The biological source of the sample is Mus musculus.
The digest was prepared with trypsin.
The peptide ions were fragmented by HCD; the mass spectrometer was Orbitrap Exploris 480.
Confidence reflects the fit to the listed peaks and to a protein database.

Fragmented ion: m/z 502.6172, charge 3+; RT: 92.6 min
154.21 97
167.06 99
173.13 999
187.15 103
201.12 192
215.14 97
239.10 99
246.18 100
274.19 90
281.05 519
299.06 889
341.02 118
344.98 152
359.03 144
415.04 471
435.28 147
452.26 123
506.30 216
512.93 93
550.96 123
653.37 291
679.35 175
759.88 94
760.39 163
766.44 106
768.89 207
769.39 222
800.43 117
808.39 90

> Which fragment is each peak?
246.18	y2+ +VK
506.30	y4+ +PY
653.37	y5+ +F
452.26	y7++ +HL
201.12	b2+ +TV
173.13	a2+

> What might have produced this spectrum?
TVLTTSHLFPYVK
Confidence: 99%
Not ruled out: none found

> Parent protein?
Dedicator of cytokinesis protein 10 (Dock10, Q8BZN6), residues 2001 to 2013.

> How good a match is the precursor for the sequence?
That is an error of +0.5 ppm, since the calculated m/z is 502.6169.